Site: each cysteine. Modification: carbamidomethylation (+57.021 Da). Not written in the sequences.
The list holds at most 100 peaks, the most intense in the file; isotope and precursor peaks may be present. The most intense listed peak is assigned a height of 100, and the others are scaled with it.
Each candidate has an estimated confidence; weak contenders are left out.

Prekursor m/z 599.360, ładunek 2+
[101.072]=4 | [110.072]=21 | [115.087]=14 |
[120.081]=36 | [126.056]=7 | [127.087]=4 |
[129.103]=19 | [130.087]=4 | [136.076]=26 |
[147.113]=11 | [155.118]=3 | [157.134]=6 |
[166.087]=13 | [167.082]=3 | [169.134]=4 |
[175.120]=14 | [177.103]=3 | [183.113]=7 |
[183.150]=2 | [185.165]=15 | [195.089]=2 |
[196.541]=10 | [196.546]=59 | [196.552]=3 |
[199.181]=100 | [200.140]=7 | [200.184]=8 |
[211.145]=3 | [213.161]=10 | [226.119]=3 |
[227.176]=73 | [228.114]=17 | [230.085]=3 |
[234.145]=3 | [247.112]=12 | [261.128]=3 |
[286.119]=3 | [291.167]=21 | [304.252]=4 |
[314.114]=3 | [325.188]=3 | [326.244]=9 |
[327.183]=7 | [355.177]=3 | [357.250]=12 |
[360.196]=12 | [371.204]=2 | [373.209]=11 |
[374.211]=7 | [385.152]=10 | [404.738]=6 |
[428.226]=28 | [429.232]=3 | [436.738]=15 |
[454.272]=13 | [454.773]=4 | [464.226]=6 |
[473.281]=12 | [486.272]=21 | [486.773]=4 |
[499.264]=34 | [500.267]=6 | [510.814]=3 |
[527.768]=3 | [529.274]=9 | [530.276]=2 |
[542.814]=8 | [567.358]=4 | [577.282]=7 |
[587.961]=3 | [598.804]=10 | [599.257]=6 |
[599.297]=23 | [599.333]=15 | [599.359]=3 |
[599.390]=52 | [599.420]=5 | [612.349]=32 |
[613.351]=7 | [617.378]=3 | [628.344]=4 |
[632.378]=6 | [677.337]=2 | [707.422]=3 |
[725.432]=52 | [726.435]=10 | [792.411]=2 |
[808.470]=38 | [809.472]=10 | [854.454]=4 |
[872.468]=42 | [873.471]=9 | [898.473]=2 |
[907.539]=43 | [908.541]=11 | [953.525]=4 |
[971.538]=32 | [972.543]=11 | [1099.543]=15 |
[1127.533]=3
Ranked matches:
- LLVM[Oxidation]LLAHGSK [0.99]
Modified residues: oxidation on M4 | Formula: C54H96N14O14S | Theoretical neutral mass: 1196.6951 Da | Species: Homo sapiens | Order not fixed by the main ion series: none
Annotation:
m/z 147.113: y1
m/z 234.145: y2
m/z 291.167: y3
m/z 428.226: y4
m/z 499.264: y5
m/z 612.349: y6
m/z 725.432: y7
m/z 872.468: y8
m/z 436.738: y8^2+
m/z 971.538: y9
m/z 486.272: y9^2+
m/z 542.814: y10^2+
m/z 227.176: b2
m/z 326.244: b3
m/z 473.281: b4
m/z 907.539: b8
m/z 454.272: b8^2+
m/z 129.103: y1-H2O
m/z 130.087: y1-NH3
m/z 707.422: y7-H2O
m/z 808.470: y8-CH4SO
m/z 854.454: y8-H2O
m/z 404.738: y8-CH4SO^2+
m/z 953.525: y9-H2O
m/z 510.814: y10-CH4SO^2+
m/z 199.181: a2
m/z 567.358: prec-CH4SO^2+
m/z 599.359: prec^2+
m/z 185.165: int(LV-CO)
m/z 195.089: int(HG)
m/z 213.161: int(LV)
m/z 247.112: int(VM[Oxidation])
m/z 261.128: int(M[Oxidation]L)
m/z 360.196: int(LVM[Oxidation])
m/z 374.211: int(M[Oxidation]LL)
m/z 110.072: Imm-H
m/z 200.184: a2 13C
m/z 429.232: y4 13C
m/z 454.773: b8^2+ 13C
m/z 486.773: y9^2+ 13C
m/z 500.267: y5 13C
m/z 613.351: y6 13C
m/z 726.435: y7 13C
m/z 809.472: y8-CH4SO 13C
m/z 873.471: y8 13C
m/z 908.541: b8 13C
m/z 972.543: y9 13C

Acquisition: Organism(s): Homo sapiens. Conditions of this sample: strain: HEK293; material: cells; fraction: 14. The protease used was trypsin. Fragmentation: HCD.